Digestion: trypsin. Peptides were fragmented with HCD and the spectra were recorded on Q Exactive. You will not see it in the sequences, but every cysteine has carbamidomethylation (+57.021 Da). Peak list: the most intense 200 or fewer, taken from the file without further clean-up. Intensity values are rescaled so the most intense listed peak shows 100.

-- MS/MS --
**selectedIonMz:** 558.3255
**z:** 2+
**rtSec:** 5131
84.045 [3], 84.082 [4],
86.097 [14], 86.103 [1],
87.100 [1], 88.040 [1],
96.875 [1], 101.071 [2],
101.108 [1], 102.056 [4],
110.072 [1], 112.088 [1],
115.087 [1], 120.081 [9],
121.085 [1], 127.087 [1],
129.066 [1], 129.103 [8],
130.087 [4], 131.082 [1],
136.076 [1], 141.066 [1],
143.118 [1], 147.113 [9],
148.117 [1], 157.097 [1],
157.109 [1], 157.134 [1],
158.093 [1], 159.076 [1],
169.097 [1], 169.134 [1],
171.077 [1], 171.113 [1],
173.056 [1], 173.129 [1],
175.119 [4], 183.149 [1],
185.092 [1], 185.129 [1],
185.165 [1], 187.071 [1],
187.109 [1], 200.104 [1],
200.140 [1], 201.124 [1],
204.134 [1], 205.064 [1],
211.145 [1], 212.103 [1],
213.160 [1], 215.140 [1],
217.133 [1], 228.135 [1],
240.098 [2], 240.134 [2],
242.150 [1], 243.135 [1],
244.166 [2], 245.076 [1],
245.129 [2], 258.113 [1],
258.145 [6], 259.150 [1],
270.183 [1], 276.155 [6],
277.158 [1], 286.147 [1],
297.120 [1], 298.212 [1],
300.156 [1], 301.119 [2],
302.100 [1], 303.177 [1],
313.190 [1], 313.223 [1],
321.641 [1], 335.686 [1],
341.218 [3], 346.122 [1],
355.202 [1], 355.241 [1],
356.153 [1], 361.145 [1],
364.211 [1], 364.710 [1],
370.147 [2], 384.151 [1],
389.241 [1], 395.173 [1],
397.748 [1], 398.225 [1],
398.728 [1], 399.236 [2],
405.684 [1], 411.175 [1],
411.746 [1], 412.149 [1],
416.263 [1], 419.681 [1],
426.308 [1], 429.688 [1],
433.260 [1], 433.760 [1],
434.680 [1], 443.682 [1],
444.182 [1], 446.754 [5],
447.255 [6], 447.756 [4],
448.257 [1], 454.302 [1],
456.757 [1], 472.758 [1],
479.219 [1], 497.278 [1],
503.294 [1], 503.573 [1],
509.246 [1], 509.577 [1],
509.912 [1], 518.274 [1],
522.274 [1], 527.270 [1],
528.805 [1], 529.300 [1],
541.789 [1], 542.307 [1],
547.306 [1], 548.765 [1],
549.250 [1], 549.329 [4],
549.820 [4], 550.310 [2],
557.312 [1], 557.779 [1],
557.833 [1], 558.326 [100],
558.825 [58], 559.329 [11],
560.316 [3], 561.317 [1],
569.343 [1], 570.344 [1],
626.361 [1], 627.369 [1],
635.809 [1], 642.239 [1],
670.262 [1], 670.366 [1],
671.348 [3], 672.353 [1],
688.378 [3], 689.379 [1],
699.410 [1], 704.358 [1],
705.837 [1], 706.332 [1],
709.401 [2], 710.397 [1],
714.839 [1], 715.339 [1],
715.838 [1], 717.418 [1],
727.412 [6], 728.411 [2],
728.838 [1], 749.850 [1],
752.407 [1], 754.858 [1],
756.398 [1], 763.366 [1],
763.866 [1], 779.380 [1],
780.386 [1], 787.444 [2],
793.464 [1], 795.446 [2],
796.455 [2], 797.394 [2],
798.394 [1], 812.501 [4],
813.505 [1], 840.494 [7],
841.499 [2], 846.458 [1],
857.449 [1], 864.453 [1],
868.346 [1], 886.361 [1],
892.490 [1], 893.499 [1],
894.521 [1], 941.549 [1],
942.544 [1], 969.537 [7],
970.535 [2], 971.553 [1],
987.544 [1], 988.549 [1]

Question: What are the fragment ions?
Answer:
y1+ +K: 147.11
y2+ +E: 276.16
y3+ +I: 389.24
y5+ +GT: 547.31
y7+ +GL: 717.42
y8+ +E: 846.46
b3+ +RIE: 399.24
b5+ +GL: 569.34
b6+ +G: 626.36
b7+ +T: 727.41
b7++: 364.21
b8+ +I: 840.49
b9+ +E: 969.54
y1-H2O+: 129.10
y1-NH3+: 130.09
y2-H2O+: 258.15
y5-H2O+: 529.30
y7-H2O+: 699.41
b7-H2O+: 709.40
b7-H2O++: 355.20
b8-H2O++: 411.75
a8+: 812.50
a9+: 941.55
p-H2O++: 549.33
p-NH3++: 549.82
p++: 558.33
GLG internal: 228.14
IEG internal: 300.16
immonium E-H2O: 84.05
immonium K-NH3: 84.08
immonium L/I: 86.10
immonium K: 101.11
immonium E: 102.06
immonium R-NH3: 112.09
immonium L/I iso1: 87.10
y1+ iso1: 148.12
y2-H2O+ iso1: 259.15
y2+ iso1: 277.16
b7++ iso1: 364.71
p++ iso1: 558.83
p++ iso2: 559.33
b5+ iso1: 570.34
b6+ iso1: 627.37
b7+ iso1: 728.41
a8+ iso1: 813.51
b8+ iso1: 841.50
a9+ iso1: 942.54
b9+ iso1: 970.54

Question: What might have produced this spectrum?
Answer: RIEGLGTIEK - 99%

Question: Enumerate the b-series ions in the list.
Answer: b3, b5, b6, b7, b8 and b9.

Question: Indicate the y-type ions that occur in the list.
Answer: y1, y2, y3, y5, y7 and y8.